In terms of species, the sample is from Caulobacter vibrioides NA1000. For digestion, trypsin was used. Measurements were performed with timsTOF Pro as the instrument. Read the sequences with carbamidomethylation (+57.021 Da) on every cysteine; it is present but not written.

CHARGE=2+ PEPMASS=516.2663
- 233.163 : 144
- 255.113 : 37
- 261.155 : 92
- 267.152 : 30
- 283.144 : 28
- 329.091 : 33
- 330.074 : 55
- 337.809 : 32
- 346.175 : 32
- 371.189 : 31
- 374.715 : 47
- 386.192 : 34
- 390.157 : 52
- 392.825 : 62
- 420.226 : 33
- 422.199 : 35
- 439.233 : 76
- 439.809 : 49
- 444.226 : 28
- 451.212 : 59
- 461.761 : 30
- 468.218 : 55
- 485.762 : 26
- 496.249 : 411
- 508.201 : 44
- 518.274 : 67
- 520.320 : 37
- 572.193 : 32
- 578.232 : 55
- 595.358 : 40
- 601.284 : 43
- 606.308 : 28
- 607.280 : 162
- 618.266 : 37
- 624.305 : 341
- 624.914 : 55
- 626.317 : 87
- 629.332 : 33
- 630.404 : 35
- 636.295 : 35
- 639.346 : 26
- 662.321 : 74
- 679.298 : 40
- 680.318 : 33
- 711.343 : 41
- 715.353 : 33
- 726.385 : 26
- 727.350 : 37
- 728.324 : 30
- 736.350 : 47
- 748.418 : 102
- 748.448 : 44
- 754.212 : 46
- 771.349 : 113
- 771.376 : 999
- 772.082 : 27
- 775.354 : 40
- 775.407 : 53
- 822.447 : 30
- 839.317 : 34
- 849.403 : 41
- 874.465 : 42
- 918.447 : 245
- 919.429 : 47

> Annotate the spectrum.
{"439.23": "y3", "496.25": "y4", "624.31": "y5", "771.38": "y6", "386.19": "y6^2", "918.45": "y7", "261.16": "b2", "422.20": "y3-NH3", "606.31": "y5-H2O", "607.28": "y5-NH3", "451.21": "y7-NH3^2", "518.27": "b4-H2O", "233.16": "a2"}

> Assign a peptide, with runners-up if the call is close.
LFFQGYTR 99%

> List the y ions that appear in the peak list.
y3, y4, y5, y6 and y7.